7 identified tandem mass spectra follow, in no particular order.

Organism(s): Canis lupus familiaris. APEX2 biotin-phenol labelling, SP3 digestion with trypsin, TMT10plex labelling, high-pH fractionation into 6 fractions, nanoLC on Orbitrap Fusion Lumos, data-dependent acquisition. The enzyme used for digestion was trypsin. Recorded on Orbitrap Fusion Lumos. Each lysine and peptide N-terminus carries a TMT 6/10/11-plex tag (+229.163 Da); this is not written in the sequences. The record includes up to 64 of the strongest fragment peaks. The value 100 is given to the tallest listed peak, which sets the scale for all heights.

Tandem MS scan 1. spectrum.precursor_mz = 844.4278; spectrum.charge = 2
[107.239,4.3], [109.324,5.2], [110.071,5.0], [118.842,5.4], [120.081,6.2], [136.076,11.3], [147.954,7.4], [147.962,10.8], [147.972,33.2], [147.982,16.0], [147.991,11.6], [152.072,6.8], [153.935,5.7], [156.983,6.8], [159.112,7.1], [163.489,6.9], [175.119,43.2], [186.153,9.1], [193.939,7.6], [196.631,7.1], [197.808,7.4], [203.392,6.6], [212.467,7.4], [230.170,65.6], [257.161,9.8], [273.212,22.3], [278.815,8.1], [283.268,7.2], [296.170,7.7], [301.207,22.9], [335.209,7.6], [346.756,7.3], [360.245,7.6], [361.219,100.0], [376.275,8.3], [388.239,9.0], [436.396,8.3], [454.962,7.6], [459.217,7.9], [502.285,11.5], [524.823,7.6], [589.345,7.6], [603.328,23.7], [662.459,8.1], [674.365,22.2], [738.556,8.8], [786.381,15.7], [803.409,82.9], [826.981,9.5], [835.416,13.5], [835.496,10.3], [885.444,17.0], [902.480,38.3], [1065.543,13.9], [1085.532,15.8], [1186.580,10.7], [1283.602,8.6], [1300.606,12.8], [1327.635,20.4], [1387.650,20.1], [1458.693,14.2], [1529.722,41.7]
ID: ASNTAEVYFDSVR
P(correct): 99%
Other possibilities: none found
Calculated monoisotopic mass: 1686.8416 Da; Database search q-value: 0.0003
Marked peaks:
[107.239,4.3] [none], [109.324,5.2] [none], [110.071,5.0] [none], [118.842,5.4] [none], [120.081,6.2] [imm(F)], [136.076,11.3] [imm(Y)], [147.954,7.4] [none], [147.962,10.8] [none], [147.972,33.2] [none], [147.982,16.0] [none], [147.991,11.6] [none], [152.072,6.8] [none], [153.935,5.7] [none], [156.983,6.8] [none], [159.112,7.1] [none], [163.489,6.9] [none], [175.119,43.2] [y1], [186.153,9.1] [none], [193.939,7.6] [none], [196.631,7.1] [none], [197.808,7.4] [none], [203.392,6.6] [none], [212.467,7.4] [none], [230.170,65.6] [intact tag], [257.161,9.8] [y2-NH3], [273.212,22.3] [a1], [278.815,8.1] [none], [283.268,7.2] [none], [296.170,7.7] [none], [301.207,22.9] [b1], [335.209,7.6] [none], [346.756,7.3] [none], [360.245,7.6] [a2], [361.219,100.0] [y3], [376.275,8.3] [none], [388.239,9.0] [b2], [436.396,8.3] [none], [454.962,7.6] [none], [459.217,7.9] [y4-NH3], [502.285,11.5] [b3], [524.823,7.6] [none], [589.345,7.6] [none], [603.328,23.7] [b4], [662.459,8.1] [none], [674.365,22.2] [b5], [738.556,8.8] [none], [786.381,15.7] [y6], [803.409,82.9] [b6], [826.981,9.5] [none], [835.416,13.5] [p-H2O(2+)], [835.496,10.3] [none], [885.444,17.0] [y7], [902.480,38.3] [b7], [1065.543,13.9] [b8], [1085.532,15.8] [y9], [1186.580,10.7] [y10], [1283.602,8.6] [y11-NH3], [1300.606,12.8] [y11], [1327.635,20.4] [b10], [1387.650,20.1] [y12], [1458.693,14.2] [none], [1529.722,41.7] [none]

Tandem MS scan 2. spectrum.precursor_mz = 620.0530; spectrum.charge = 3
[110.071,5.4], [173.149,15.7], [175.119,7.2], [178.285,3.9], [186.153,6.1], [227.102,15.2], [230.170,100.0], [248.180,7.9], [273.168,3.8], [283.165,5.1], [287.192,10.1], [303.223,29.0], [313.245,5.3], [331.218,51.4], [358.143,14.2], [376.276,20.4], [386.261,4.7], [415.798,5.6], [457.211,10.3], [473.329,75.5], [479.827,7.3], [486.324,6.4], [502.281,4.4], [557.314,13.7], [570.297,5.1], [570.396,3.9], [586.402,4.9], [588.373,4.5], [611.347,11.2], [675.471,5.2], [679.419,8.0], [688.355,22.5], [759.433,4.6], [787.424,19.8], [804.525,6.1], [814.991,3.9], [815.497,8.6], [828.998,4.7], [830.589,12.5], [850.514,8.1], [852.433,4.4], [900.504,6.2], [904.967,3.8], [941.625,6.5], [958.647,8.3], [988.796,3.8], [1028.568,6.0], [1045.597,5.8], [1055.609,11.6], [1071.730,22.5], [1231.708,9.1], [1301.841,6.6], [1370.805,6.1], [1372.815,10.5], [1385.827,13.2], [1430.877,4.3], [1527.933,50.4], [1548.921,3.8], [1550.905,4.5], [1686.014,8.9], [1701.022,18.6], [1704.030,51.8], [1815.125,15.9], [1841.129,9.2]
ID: TPEMVIQKPK
P(correct): 99%
Other possibilities: none found
Calculated monoisotopic mass: 1857.1366 Da; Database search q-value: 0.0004
Marked peaks:
[110.071,5.4] [none], [173.149,15.7] [none], [175.119,7.2] [none], [178.285,3.9] [none], [186.153,6.1] [none], [227.102,15.2] [int PE], [230.170,100.0] [intact tag], [248.180,7.9] [none], [273.168,3.8] [none], [283.165,5.1] [none], [287.192,10.1] [none], [303.223,29.0] [a1], [313.245,5.3] [none], [331.218,51.4] [b1], [358.143,14.2] [int PEM], [376.276,20.4] [y1], [386.261,4.7] [none], [415.798,5.6] [y3(2+)], [457.211,10.3] [int PEMV], [473.329,75.5] [y2], [479.827,7.3] [y4(2+)], [486.324,6.4] [int QK], [502.281,4.4] [none], [557.314,13.7] [b3], [570.297,5.1] [int PEMVI], [570.396,3.9] [none], [586.402,4.9] [none], [588.373,4.5] [none], [611.347,11.2] [none], [675.471,5.2] [none], [679.419,8.0] [none], [688.355,22.5] [b4], [759.433,4.6] [a5], [787.424,19.8] [b5], [804.525,6.1] [none], [814.991,3.9] [none], [815.497,8.6] [none], [828.998,4.7] [none], [830.589,12.5] [y3], [850.514,8.1] [none], [852.433,4.4] [none], [900.504,6.2] [b6], [904.967,3.8] [none], [941.625,6.5] [y4-NH3], [958.647,8.3] [y4], [988.796,3.8] [none], [1028.568,6.0] [b7], [1045.597,5.8] [none], [1055.609,11.6] [none], [1071.730,22.5] [y5], [1231.708,9.1] [none], [1301.841,6.6] [y7], [1370.805,6.1] [none], [1372.815,10.5] [none], [1385.827,13.2] [b8], [1430.877,4.3] [y8], [1527.933,50.4] [y9], [1548.921,3.8] [none], [1550.905,4.5] [none], [1686.014,8.9] [none], [1701.022,18.6] [none], [1704.030,51.8] [none], [1815.125,15.9] [none], [1841.129,9.2] [none]

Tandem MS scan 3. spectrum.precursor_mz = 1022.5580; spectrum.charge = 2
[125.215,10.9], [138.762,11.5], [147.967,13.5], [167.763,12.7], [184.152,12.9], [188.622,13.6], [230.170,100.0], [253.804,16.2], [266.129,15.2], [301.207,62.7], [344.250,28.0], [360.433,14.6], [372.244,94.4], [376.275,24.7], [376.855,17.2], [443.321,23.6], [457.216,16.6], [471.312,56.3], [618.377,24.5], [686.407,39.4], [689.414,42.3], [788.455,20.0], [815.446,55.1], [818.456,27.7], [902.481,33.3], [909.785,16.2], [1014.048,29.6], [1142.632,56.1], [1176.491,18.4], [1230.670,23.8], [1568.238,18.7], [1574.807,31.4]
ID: AAVSQESPGGLEAGNAK
P(correct): 99%
Other possibilities: none found
Calculated monoisotopic mass: 2043.1002 Da; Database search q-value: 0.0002
Marked peaks:
[125.215,10.9] [none], [138.762,11.5] [none], [147.967,13.5] [none], [167.763,12.7] [none], [184.152,12.9] [none], [188.622,13.6] [none], [230.170,100.0] [intact tag], [253.804,16.2] [none], [266.129,15.2] [none], [301.207,62.7] [b1], [344.250,28.0] [a2], [360.433,14.6] [none], [372.244,94.4] [b2], [376.275,24.7] [y1], [376.855,17.2] [none], [443.321,23.6] [a3], [457.216,16.6] [none], [471.312,56.3] [b3], [618.377,24.5] [y4], [686.407,39.4] [b5], [689.414,42.3] [y5], [788.455,20.0] [none], [815.446,55.1] [b6], [818.456,27.7] [y6], [902.481,33.3] [b7], [909.785,16.2] [none], [1014.048,29.6] [p-NH3(2+)], [1142.632,56.1] [y10], [1176.491,18.4] [none], [1230.670,23.8] [none], [1568.238,18.7] [none], [1574.807,31.4] [none]

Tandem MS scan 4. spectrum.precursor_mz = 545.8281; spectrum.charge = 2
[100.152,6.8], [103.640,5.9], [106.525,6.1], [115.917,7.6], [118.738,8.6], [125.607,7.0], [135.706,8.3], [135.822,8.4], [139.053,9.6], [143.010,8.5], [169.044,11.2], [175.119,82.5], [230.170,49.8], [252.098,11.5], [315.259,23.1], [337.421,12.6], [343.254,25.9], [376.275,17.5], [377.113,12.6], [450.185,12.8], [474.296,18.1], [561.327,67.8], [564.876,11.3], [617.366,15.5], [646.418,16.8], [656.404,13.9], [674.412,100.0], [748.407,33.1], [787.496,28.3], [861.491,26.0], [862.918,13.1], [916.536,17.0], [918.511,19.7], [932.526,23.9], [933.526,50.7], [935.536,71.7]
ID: LMSLIER
P(correct): 98%
Other possibilities: none found
Calculated monoisotopic mass: 1089.6419 Da; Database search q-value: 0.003
Marked peaks:
[100.152,6.8] [none], [103.640,5.9] [none], [106.525,6.1] [none], [115.917,7.6] [none], [118.738,8.6] [none], [125.607,7.0] [none], [135.706,8.3] [none], [135.822,8.4] [none], [139.053,9.6] [none], [143.010,8.5] [none], [169.044,11.2] [none], [175.119,82.5] [y1], [230.170,49.8] [intact tag], [252.098,11.5] [none], [315.259,23.1] [a1], [337.421,12.6] [none], [343.254,25.9] [b1], [376.275,17.5] [none], [377.113,12.6] [none], [450.185,12.8] [none], [474.296,18.1] [b2], [561.327,67.8] [b3], [564.876,11.3] [none], [617.366,15.5] [y5], [646.418,16.8] [a4], [656.404,13.9] [b4-H2O], [674.412,100.0] [b4], [748.407,33.1] [y6], [787.496,28.3] [b5], [861.491,26.0] [none], [862.918,13.1] [none], [916.536,17.0] [b6], [918.511,19.7] [none], [932.526,23.9] [none], [933.526,50.7] [none], [935.536,71.7] [none]

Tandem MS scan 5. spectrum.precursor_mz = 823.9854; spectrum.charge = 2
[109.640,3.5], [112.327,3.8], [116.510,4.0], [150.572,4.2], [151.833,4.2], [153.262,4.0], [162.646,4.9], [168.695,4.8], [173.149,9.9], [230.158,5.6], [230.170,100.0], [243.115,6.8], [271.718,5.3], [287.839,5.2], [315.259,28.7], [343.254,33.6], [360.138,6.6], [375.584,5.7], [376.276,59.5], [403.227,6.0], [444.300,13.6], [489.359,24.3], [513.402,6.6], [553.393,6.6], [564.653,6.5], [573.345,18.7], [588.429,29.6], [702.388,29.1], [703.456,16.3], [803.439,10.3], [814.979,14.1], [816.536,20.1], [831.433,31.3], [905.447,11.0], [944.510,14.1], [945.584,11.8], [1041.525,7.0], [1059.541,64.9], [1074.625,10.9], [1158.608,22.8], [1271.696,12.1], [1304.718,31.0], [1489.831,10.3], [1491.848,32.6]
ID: ITEEEIDVLK
P(correct): 99%
Other possibilities: none found
Calculated monoisotopic mass: 1645.9544 Da; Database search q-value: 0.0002
Marked peaks:
[109.640,3.5] [none], [112.327,3.8] [none], [116.510,4.0] [none], [150.572,4.2] [none], [151.833,4.2] [none], [153.262,4.0] [none], [162.646,4.9] [none], [168.695,4.8] [none], [173.149,9.9] [none], [230.158,5.6] [none], [230.170,100.0] [intact tag], [243.115,6.8] [none], [271.718,5.3] [none], [287.839,5.2] [none], [315.259,28.7] [a1], [343.254,33.6] [b1], [360.138,6.6] [int TEE], [375.584,5.7] [none], [376.276,59.5] [y1], [403.227,6.0] [none], [444.300,13.6] [b2], [489.359,24.3] [y2], [513.402,6.6] [none], [553.393,6.6] [none], [564.653,6.5] [none], [573.345,18.7] [b3], [588.429,29.6] [y3], [702.388,29.1] [b4], [703.456,16.3] [y4], [803.439,10.3] [a5], [814.979,14.1] [p-H2O(2+)], [816.536,20.1] [y5], [831.433,31.3] [b5], [905.447,11.0] [none], [944.510,14.1] [b6], [945.584,11.8] [y6], [1041.525,7.0] [b7-H2O], [1059.541,64.9] [b7], [1074.625,10.9] [y7], [1158.608,22.8] [b8], [1271.696,12.1] [b9], [1304.718,31.0] [y9], [1489.831,10.3] [none], [1491.848,32.6] [none]

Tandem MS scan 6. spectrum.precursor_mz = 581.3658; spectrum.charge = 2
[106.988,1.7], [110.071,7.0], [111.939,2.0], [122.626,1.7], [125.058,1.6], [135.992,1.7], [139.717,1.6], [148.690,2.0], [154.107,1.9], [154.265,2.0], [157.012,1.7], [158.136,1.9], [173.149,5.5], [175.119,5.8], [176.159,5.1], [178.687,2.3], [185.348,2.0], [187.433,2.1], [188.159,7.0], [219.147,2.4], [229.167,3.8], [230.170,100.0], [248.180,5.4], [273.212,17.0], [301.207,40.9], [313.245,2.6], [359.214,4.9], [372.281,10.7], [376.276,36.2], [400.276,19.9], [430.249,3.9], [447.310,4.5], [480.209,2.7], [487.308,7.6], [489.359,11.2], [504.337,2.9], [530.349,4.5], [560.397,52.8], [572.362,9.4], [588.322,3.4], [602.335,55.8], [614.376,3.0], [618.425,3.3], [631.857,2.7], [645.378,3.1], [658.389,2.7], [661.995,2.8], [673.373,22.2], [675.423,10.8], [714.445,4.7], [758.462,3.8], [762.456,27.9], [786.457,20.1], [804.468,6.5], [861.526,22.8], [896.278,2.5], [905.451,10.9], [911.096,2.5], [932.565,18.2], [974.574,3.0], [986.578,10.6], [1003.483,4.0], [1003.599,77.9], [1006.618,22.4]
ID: AVSDALK
P(correct): 99%
Other possibilities: none found
Calculated monoisotopic mass: 1160.7171 Da; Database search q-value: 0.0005
Marked peaks:
[106.988,1.7] [none], [110.071,7.0] [none], [111.939,2.0] [none], [122.626,1.7] [none], [125.058,1.6] [none], [135.992,1.7] [none], [139.717,1.6] [none], [148.690,2.0] [none], [154.107,1.9] [none], [154.265,2.0] [none], [157.012,1.7] [none], [158.136,1.9] [none], [173.149,5.5] [none], [175.119,5.8] [none], [176.159,5.1] [none], [178.687,2.3] [none], [185.348,2.0] [none], [187.433,2.1] [none], [188.159,7.0] [none], [219.147,2.4] [none], [229.167,3.8] [none], [230.170,100.0] [intact tag], [248.180,5.4] [none], [273.212,17.0] [a1], [301.207,40.9] [b1], [313.245,2.6] [none], [359.214,4.9] [none], [372.281,10.7] [a2], [376.276,36.2] [y1], [400.276,19.9] [b2], [430.249,3.9] [none], [447.310,4.5] [none], [480.209,2.7] [none], [487.308,7.6] [b3], [489.359,11.2] [y2], [504.337,2.9] [none], [530.349,4.5] [none], [560.397,52.8] [y3], [572.362,9.4] [p-H2O(2+)], [588.322,3.4] [none], [602.335,55.8] [b4], [614.376,3.0] [none], [618.425,3.3] [none], [631.857,2.7] [none], [645.378,3.1] [a5], [658.389,2.7] [none], [661.995,2.8] [none], [673.373,22.2] [b5], [675.423,10.8] [y4], [714.445,4.7] [none], [758.462,3.8] [a6], [762.456,27.9] [y5], [786.457,20.1] [b6], [804.468,6.5] [none], [861.526,22.8] [y6], [896.278,2.5] [none], [905.451,10.9] [none], [911.096,2.5] [none], [932.565,18.2] [none], [974.574,3.0] [none], [986.578,10.6] [none], [1003.483,4.0] [none], [1003.599,77.9] [none], [1006.618,22.4] [none]

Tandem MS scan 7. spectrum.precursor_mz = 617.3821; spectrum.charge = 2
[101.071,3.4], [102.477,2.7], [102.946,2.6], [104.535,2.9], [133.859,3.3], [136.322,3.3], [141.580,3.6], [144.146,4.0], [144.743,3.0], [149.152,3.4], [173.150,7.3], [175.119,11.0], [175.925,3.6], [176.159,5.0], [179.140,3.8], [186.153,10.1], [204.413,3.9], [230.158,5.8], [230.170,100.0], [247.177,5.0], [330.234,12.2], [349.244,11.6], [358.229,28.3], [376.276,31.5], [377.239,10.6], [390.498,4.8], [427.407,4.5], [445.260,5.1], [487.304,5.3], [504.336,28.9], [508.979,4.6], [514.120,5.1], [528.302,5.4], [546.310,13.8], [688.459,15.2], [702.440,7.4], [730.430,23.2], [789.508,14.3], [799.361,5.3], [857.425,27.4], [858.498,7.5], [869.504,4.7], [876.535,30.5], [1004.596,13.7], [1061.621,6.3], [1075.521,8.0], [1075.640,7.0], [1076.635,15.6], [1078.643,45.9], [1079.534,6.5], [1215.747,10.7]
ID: QSTAIQK
P(correct): 95%
Other possibilities: none found
Calculated monoisotopic mass: 1232.7494 Da; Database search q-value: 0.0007
Marked peaks:
[101.071,3.4] [imm(Q)], [102.477,2.7] [none], [102.946,2.6] [none], [104.535,2.9] [none], [133.859,3.3] [none], [136.322,3.3] [none], [141.580,3.6] [none], [144.146,4.0] [none], [144.743,3.0] [none], [149.152,3.4] [none], [173.150,7.3] [none], [175.119,11.0] [none], [175.925,3.6] [none], [176.159,5.0] [none], [179.140,3.8] [none], [186.153,10.1] [none], [204.413,3.9] [none], [230.158,5.8] [none], [230.170,100.0] [intact tag], [247.177,5.0] [none], [330.234,12.2] [a1], [349.244,11.6] [none], [358.229,28.3] [b1], [376.276,31.5] [y1], [377.239,10.6] [none], [390.498,4.8] [none], [427.407,4.5] [none], [445.260,5.1] [b2], [487.304,5.3] [y2-NH3], [504.336,28.9] [y2], [508.979,4.6] [none], [514.120,5.1] [none], [528.302,5.4] [b3-H2O], [546.310,13.8] [b3], [688.459,15.2] [y4], [702.440,7.4] [a5], [730.430,23.2] [b5], [789.508,14.3] [y5], [799.361,5.3] [none], [857.425,27.4] [none], [858.498,7.5] [b6], [869.504,4.7] [none], [876.535,30.5] [y6], [1004.596,13.7] [none], [1061.621,6.3] [none], [1075.521,8.0] [none], [1075.640,7.0] [none], [1076.635,15.6] [none], [1078.643,45.9] [none], [1079.534,6.5] [none], [1215.747,10.7] [none]